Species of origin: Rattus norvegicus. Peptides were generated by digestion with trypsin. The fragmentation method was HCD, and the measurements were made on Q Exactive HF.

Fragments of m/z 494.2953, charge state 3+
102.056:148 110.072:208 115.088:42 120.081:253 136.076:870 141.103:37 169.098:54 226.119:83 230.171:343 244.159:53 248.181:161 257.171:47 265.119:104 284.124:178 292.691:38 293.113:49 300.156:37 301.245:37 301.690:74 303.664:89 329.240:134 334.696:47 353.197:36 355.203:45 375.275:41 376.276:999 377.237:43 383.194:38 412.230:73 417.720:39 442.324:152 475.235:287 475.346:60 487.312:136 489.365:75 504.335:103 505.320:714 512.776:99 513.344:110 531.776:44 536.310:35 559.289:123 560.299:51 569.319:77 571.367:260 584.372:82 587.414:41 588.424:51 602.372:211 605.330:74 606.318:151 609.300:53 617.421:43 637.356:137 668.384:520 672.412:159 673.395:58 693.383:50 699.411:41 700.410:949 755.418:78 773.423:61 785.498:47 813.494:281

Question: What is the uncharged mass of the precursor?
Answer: By the relation M = (m/z − 1.00728) × 3, M is 1479.864 Da.

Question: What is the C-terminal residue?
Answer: Lysine (K)

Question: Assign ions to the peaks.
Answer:
376.276: y1 +K(tmt)
505.320: y2 +E
668.384: y3 +Y
334.696: y3++
329.240: b1 +(tmt)-V
442.324: b2 +I
571.367: b3 +E
700.410: b4 +E
813.494: b5 +I
487.312: y2-H2O
244.159: y2-H2O++
301.245: a1
672.412: a4
785.498: a5
265.119: int. YE-CO
293.113: int. YE
102.056: imm(E)
136.076: imm(Y)
230.171: tag ion

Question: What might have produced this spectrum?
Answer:
  (tmt)-VIEEIYEK(tmt) | secure